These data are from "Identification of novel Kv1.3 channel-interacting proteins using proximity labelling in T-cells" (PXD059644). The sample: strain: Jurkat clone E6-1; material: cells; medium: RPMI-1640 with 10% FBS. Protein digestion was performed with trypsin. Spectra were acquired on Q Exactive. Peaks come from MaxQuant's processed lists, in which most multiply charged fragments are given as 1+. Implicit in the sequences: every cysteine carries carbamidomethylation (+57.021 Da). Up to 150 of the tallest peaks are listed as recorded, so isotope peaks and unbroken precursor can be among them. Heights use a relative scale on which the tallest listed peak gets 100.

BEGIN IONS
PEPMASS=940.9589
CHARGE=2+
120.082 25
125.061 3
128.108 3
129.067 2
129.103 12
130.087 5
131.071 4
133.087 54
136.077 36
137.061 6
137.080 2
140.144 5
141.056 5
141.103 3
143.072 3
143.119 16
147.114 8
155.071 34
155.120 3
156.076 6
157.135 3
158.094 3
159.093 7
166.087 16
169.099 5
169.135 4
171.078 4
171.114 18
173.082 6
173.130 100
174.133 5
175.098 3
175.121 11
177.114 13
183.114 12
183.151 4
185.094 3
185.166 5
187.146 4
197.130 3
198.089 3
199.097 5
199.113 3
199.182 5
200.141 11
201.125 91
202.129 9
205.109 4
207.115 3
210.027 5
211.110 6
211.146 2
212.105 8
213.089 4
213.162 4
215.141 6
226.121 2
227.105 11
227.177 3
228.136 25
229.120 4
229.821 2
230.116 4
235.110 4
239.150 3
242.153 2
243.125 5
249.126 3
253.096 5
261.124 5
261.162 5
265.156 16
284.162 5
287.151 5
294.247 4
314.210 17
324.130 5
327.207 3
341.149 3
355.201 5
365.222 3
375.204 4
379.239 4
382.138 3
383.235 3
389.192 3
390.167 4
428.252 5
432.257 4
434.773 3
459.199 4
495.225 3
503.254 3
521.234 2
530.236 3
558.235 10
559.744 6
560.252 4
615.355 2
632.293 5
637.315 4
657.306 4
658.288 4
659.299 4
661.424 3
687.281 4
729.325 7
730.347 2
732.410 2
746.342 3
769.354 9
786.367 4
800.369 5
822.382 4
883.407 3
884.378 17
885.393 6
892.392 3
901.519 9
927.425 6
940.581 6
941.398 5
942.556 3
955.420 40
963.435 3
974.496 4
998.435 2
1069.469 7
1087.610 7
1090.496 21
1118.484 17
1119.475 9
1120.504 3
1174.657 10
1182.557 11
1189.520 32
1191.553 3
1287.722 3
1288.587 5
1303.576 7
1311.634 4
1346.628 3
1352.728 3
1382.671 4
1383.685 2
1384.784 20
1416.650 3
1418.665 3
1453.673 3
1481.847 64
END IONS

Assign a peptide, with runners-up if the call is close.
TVLNPEYLEHDAYAVF
Match confidence: confident, 99%

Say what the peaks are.
120.082: immonium F, 136.077: immonium Y, 137.080: immonium Y isotope, 166.087: y1, 173.130: a2, 174.133: a2 isotope, 183.114: b2-H2O, 201.125: b2, 202.129: b2 isotope, 265.156: y2, 314.210: b3, 324.130: internal HDA, 327.207: internal VLN, 341.149: internal NPE, 382.138: internal EHD, 390.167: internal PEY, 428.252: b4, 495.225: internal LEHD, 503.254: internal PEYL, 632.293: internal PEYLE, 637.315: b6-NH3, 769.354: internal PEYLEH, 800.369: b14-NH3++, 822.382: y7, 1311.634: b11, 1382.671: b12, 1383.685: b12 isotope, 1453.673: y12